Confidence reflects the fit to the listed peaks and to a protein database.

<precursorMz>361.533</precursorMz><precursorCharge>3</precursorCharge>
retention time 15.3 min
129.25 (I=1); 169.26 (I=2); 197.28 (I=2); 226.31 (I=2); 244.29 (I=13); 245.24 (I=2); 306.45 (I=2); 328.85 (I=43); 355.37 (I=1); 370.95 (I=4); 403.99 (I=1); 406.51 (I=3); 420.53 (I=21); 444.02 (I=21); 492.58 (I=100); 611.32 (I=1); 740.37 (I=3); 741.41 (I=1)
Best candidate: VPLREDEPK
Confidence: secure
PTMs: none
Calculated mass: 1081.5768 Da
Bonds covered: 3 of 8
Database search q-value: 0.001
Precursor neutral mass: 1081.577 Da
Peak labels:
244.29	y_2
444.02	y_7++
492.58	y_8++
328.85	y_8+++
197.28	b_2
420.53	b_7++

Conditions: Conditions of this sample: run type: standard; material: synthetic tryptic peptide pool. Spectra were recorded on Orbitrap Fusion ETD using CID fragmentation. Fragment m/z values are accurate only to about 0.5. These are synthetic peptides, not a digest.